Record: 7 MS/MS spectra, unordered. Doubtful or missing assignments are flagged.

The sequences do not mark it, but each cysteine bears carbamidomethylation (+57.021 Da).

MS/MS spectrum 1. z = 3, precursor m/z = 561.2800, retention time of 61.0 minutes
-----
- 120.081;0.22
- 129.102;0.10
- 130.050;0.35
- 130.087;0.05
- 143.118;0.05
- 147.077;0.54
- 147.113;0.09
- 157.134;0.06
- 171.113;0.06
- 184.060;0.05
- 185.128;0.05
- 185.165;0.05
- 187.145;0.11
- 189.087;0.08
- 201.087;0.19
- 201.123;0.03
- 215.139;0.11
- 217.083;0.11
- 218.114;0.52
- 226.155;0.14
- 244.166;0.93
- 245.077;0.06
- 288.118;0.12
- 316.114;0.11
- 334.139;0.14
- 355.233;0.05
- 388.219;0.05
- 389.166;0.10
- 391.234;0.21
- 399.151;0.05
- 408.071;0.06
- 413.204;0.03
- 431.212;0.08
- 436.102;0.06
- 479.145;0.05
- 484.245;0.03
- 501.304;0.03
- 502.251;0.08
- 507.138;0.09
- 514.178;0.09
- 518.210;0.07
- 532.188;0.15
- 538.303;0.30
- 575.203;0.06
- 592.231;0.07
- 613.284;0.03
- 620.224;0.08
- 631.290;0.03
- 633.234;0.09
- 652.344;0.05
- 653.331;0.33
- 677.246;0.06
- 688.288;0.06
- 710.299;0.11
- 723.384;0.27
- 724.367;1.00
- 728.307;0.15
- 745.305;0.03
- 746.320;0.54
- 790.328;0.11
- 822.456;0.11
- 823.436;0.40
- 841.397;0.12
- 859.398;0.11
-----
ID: ITSEAEDLVAN(+0.98)FFPK [highly likely]
Modified residues: deamidation on N11
Calculated mass: 1680.8247 Da
Backbone bonds with an ion: 12 of 14
Taxon: Homo sapiens
What each peak is:
m/z 120.081: F immonium
m/z 129.102: y1-H2O
m/z 130.087: y1-NH3
m/z 143.118: internal VA-CO
m/z 147.113: y1
m/z 171.113: internal VA
m/z 187.145: a2
m/z 189.087: internal TS
m/z 201.087: internal EA
m/z 215.139: b2
m/z 217.083: internal SE
m/z 226.155: y2-H2O
m/z 244.166: y2
m/z 245.077: internal ED
m/z 288.118: internal SEA
m/z 316.114: internal AED
m/z 334.139: internal AN(+0.98)F
m/z 389.166: internal TSEA
m/z 391.234: y3
m/z 413.204: b4-H2O
m/z 431.212: b4
m/z 484.245: b5-H2O
m/z 502.251: b5
m/z 538.303: y4
m/z 613.284: b6-H2O
m/z 631.290: b6
m/z 653.331: y5
m/z 724.367: y6
m/z 728.307: b7-H2O
m/z 746.320: b7
m/z 823.436: y7
m/z 841.397: b8-H2O
m/z 859.398: b8

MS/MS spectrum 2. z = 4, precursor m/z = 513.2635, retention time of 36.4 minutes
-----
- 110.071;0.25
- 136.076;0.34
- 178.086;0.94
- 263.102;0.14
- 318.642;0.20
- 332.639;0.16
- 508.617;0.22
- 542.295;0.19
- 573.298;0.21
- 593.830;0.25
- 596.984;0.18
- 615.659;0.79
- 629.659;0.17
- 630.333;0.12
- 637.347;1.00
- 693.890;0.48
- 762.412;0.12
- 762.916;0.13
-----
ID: (+42.01)-YGYTHLSAGELLRDERK [highly likely]
Modified residues: acetylation on the N-terminus
Calculated mass: 2049.0280 Da
Backbone bonds with an ion: 7 of 16
Taxon: Homo sapiens
What each peak is:
m/z 110.071: H immonium
m/z 136.076: Y immonium
m/z 178.086: a1
m/z 263.102: b2
m/z 332.639: b5++
m/z 508.617: y13+++
m/z 542.295: y14+++
m/z 593.830: y10++
m/z 615.659: y16+++
m/z 637.347: y11++
m/z 693.890: y12++
m/z 762.412: y13++
m/z 762.916: y13++ isotope

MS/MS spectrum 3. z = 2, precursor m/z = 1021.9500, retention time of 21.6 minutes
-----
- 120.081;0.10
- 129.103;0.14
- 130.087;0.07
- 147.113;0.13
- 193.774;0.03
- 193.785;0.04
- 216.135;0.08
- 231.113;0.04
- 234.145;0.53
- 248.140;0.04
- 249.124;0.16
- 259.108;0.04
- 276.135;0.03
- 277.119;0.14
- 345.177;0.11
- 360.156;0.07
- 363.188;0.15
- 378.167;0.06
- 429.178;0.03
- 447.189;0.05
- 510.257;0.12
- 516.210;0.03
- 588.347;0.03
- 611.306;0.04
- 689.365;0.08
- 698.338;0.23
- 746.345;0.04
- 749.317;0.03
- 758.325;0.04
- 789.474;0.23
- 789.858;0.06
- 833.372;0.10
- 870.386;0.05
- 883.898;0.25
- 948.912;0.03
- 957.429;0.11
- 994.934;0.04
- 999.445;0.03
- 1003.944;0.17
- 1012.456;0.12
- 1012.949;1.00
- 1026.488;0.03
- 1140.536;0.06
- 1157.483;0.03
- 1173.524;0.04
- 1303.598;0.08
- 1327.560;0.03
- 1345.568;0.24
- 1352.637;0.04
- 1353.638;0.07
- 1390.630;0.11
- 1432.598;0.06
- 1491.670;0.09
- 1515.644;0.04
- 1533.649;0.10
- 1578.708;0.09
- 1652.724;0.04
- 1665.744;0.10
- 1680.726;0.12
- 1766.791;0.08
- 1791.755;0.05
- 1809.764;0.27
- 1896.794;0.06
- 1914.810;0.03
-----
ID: Q(+0.98)FTSSTSYNRGDSTFESK [almost certain]
Modified residues: deamidation on Q1
Calculated mass: 2041.8865 Da
Backbone bonds with an ion: 16 of 17
Taxon: Homo sapiens
What each peak is:
m/z 120.081: F immonium
m/z 129.103: y1-H2O
m/z 130.087: y1-NH3
m/z 147.113: y1
m/z 216.135: y2-H2O
m/z 234.145: y2
m/z 249.124: a2
m/z 259.108: b2-H2O
m/z 277.119: b2
m/z 345.177: y3-H2O
m/z 360.156: b3-H2O
m/z 363.188: y3
m/z 378.167: b3
m/z 447.189: b4-H2O
m/z 510.257: y4
m/z 611.306: y5
m/z 698.338: y6
m/z 746.345: y13++
m/z 758.325: b14-H2O++
m/z 789.858: y14++
m/z 833.372: y15++
m/z 870.386: y8
m/z 883.898: y16++
m/z 957.429: y17++
m/z 1012.949: precursor-H2O++
m/z 1026.488: y9
m/z 1140.536: y10
m/z 1173.524: b10
m/z 1303.598: y11
m/z 1327.560: b12-H2O
m/z 1345.568: b12
m/z 1390.630: y12
m/z 1432.598: b13
m/z 1491.670: y13
m/z 1515.644: b14-H2O
m/z 1533.649: b14
m/z 1578.708: y14
m/z 1652.724: a15
m/z 1665.744: y15
m/z 1680.726: b15
m/z 1766.791: y16
m/z 1791.755: b16-H2O
m/z 1809.764: b16
m/z 1896.794: b17

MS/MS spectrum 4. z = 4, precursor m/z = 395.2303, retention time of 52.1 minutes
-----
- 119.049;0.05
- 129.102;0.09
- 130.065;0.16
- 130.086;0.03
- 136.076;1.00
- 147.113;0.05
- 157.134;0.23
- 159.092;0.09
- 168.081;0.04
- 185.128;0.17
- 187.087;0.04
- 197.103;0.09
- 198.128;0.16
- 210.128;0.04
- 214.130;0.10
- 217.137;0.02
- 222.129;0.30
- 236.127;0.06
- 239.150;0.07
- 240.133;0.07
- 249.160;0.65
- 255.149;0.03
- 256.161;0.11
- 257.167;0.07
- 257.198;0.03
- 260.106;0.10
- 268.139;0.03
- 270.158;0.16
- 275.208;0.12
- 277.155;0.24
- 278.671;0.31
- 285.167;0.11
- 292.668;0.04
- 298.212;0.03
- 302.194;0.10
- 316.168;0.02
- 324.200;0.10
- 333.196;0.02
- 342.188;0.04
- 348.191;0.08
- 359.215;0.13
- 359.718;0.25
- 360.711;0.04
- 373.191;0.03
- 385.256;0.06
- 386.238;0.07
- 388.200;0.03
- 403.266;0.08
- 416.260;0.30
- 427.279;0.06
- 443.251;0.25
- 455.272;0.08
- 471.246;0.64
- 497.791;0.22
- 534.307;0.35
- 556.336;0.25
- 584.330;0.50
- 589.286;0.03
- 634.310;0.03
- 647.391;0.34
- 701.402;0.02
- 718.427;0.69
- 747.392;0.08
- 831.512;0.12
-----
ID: GRAWLYLALMQKK [almost certain]
Modified residues: none
Calculated mass: 1576.8912 Da
Backbone bonds with an ion: 11 of 12
Taxon: Homo sapiens
What each peak is:
m/z 129.102: y1-H2O
m/z 130.086: y1-NH3
m/z 136.076: Y immonium
m/z 147.113: y1
m/z 157.134: internal LA-CO
m/z 159.092: W immonium
m/z 185.128: internal LA
m/z 197.103: b2-NH3
m/z 214.130: b2
m/z 236.127: b4++
m/z 249.160: internal LY-CO
m/z 257.198: y2-H2O
m/z 260.106: internal MQ
m/z 268.139: b3-NH3
m/z 275.208: y2
m/z 277.155: internal LY
m/z 285.167: b3
m/z 292.668: b5++
m/z 298.212: internal LAL
m/z 316.168: internal ALM
m/z 324.200: y5++
m/z 348.191: internal YLA
m/z 359.718: y6++
m/z 373.191: internal LMQ
m/z 385.256: y3-H2O
m/z 386.238: y3-NH3
m/z 388.200: internal MQK
m/z 403.266: y3
m/z 416.260: y7++
m/z 443.251: a4
m/z 471.246: b4
m/z 497.791: y8++
m/z 534.307: y4
m/z 556.336: a5
m/z 584.330: b5
m/z 647.391: y5
m/z 701.402: y6-NH3
m/z 718.427: y6
m/z 747.392: b6
m/z 831.512: y7

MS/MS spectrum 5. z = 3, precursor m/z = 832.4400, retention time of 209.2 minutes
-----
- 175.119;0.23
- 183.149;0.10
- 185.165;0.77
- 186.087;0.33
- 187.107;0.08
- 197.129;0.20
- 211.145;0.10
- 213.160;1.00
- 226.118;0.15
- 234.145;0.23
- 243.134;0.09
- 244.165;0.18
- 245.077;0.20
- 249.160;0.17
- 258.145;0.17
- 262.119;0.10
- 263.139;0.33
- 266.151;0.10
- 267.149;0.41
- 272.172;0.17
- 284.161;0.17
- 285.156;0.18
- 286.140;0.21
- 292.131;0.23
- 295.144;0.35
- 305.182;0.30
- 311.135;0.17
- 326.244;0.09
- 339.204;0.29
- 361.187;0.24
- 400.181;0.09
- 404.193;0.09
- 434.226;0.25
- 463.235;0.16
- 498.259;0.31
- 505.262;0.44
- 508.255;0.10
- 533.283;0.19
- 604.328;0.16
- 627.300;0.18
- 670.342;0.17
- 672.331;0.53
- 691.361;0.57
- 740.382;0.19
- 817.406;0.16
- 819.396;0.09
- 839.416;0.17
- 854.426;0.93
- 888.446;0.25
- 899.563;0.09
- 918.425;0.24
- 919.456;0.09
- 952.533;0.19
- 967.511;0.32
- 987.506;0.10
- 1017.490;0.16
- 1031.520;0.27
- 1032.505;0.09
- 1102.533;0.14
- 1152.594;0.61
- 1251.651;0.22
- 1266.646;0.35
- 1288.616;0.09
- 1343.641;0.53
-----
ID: VILPVSVDEYQVGQLYSVAEASK as its M+1 isotope [highly likely]; VILPVSVDEYQ(+0.98)VGQLYSVAEASK [less likely]
Modified residues: none
Calculated mass: 2493.3003 Da
Backbone bonds with an ion: 13 of 22
Taxon: Homo sapiens
What each peak is (best match):
m/z 185.165: a2
m/z 213.160: b2
m/z 234.145: y2
m/z 258.145: internal SVA
m/z 266.151: internal PVS-H2O
m/z 284.161: internal PVS
m/z 285.156: internal QVG
m/z 305.182: y3
m/z 326.244: b3
m/z 434.226: y4
m/z 498.259: internal PVSVD
m/z 505.262: y5
m/z 604.328: y6
m/z 627.300: internal PVSVDE
m/z 691.361: y7
m/z 854.426: y8
m/z 952.533: b9
m/z 967.511: y9
m/z 1152.594: y11
m/z 1251.651: y12

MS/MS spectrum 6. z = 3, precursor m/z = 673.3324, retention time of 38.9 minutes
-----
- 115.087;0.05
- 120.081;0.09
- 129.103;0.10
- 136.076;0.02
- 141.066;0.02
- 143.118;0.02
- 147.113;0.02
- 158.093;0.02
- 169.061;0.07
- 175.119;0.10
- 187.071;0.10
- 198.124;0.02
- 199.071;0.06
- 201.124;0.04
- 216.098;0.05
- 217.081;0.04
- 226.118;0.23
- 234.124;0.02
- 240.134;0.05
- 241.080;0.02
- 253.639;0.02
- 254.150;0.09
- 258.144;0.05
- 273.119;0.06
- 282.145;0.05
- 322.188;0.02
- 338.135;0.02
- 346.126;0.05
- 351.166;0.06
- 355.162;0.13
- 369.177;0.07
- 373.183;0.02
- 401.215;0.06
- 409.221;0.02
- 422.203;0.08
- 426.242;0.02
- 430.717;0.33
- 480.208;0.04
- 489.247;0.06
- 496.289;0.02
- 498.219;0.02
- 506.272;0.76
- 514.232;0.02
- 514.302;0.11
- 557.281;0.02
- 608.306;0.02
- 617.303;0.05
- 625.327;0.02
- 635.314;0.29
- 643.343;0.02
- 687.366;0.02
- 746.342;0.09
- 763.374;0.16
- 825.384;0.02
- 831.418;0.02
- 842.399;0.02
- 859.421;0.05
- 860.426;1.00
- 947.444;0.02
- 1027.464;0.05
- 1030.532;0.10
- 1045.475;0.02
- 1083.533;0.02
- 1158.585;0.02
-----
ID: EGISEEKSQGLPQEPSFR [almost certain]
Modified residues: none
Calculated mass: 2016.9752 Da
Backbone bonds with an ion: 11 of 17
Taxon: Homo sapiens
What each peak is:
m/z 120.081: F immonium
m/z 158.093: y1-NH3
m/z 169.061: b2-H2O
m/z 175.119: y1
m/z 187.071: b2
m/z 198.124: internal PQ-CO
m/z 199.071: internal SE-H2O
m/z 201.124: internal IS
m/z 216.098: internal SQ
m/z 217.081: internal SE
m/z 226.118: internal PQ
m/z 240.134: internal EK-H2O
m/z 253.639: y4++
m/z 258.144: internal EK
m/z 273.119: internal SQG
m/z 282.145: b3-H2O
m/z 322.188: y2
m/z 346.126: internal SEE
m/z 355.162: internal PQE
m/z 369.177: b4-H2O
m/z 373.183: y6-H2O++
m/z 401.215: internal KSQG
m/z 409.221: y3
m/z 422.203: y7-NH3++
m/z 430.717: y7++
m/z 489.247: y4-NH3
m/z 498.219: b5-H2O
m/z 506.272: y4
m/z 617.303: y5-H2O
m/z 635.314: y5
m/z 687.366: y12++
m/z 746.342: y6-NH3
m/z 763.374: y6
m/z 860.426: y7
m/z 1027.464: b10-H2O
m/z 1030.532: y9
m/z 1045.475: b10

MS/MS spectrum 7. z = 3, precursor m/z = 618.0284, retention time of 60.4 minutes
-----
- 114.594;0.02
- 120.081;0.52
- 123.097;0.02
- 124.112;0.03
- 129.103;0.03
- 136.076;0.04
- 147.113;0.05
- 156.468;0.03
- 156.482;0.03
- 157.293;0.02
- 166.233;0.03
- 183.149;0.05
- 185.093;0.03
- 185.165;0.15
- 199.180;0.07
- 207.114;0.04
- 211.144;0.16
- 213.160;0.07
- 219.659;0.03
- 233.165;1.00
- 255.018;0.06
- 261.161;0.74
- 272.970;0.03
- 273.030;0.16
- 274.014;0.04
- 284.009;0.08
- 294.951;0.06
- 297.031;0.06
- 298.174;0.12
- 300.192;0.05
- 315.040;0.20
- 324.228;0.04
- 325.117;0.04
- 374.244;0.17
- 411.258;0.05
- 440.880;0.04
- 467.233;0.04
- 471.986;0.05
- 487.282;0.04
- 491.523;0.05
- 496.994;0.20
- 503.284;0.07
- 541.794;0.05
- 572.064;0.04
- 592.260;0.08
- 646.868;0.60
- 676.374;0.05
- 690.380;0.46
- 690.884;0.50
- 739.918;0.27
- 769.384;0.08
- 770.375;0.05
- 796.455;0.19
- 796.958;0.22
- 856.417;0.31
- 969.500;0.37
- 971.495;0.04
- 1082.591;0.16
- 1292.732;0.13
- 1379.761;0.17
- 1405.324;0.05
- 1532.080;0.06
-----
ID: LFLVSPLIISHEINQ(+0.98)K [more likely than not]; LFLVSPLIISHEIN(+0.98)QK [less likely]
Taxon: Homo sapiens
What each peak is (best match):
m/z 120.081: F immonium
m/z 129.103: y1-H2O
m/z 147.113: y1
m/z 183.149: internal PL-CO
m/z 185.093: internal SP
m/z 185.165: internal LV-CO
m/z 211.144: internal PL
m/z 213.160: internal LV
m/z 233.165: a2
m/z 261.161: b2
m/z 300.192: internal LVS
m/z 324.228: internal PLI
m/z 374.244: b3
m/z 411.258: internal SPLI
m/z 503.284: y4
m/z 541.794: y9++
m/z 646.868: y11++
m/z 690.380: y12++
m/z 690.884: y12++ isotope
m/z 739.918: y13++
m/z 769.384: y6
m/z 796.455: y14++
m/z 796.958: y14++ isotope
m/z 856.417: y7
m/z 969.500: y8
m/z 1082.591: y9
m/z 1292.732: y11
m/z 1379.761: y12

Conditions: The sample originates from Homo sapiens. The protease used was trypsin. Fragmented by HCD.